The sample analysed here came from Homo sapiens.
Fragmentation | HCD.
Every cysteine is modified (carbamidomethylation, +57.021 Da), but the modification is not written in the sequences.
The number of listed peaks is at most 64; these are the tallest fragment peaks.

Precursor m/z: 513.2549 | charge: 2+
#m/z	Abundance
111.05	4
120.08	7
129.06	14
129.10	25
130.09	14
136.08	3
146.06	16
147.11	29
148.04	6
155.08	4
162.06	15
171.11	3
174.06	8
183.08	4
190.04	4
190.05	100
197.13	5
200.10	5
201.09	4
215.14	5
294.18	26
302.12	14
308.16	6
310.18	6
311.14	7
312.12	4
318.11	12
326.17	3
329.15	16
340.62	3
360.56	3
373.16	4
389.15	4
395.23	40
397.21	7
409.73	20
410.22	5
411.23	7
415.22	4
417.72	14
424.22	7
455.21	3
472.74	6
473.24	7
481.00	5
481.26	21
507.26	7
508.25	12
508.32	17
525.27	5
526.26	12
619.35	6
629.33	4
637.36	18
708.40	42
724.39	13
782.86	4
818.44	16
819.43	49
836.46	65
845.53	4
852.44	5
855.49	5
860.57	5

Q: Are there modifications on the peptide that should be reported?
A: Yes, the peptide is modified: acetylation on the N-terminus and oxidation on M1.

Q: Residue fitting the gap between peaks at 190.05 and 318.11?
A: The peaks are 128.06 apart, matching glutamine (Q) with residue mass 128.06.

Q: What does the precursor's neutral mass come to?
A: 1024.495 Da [(m/z − 1.00728) × 2].

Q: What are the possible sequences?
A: [+42.0106]-M[+15.9949]QAEITFK
Match confidence: 99%
Runners-up: none

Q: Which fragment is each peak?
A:
Imm-F 120.08
y_1-H2O+ 129.10
y_1-NH3+ 130.09
y_1+ 147.11
a_1+ 162.06
int. AE-H2O 183.08
b_1+ 190.05
int. IT-H2O 197.13
int. QA 200.10
int. AE 201.09
int. IT 215.14
y_2+ 294.18
y_5-H2O++ 310.18
int. QAE-H2O 311.14
b_2+ 318.11
int. QAE 329.15
b_3+ 389.15
y_3+ 395.23
y_7-H2O++ 409.73
y_7-NH3++ 410.22
int. AEIT 415.22
parent-CH4SO++ 481.26
y_4+ 508.32
y_5-H2O+ 619.35
y_5+ 637.36
y_6+ 708.40
y_7-H2O+ 818.44
y_7-NH3+ 819.43
y_7+ 836.46

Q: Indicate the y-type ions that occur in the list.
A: y1, y2, y3, y4, y5, y6 and y7.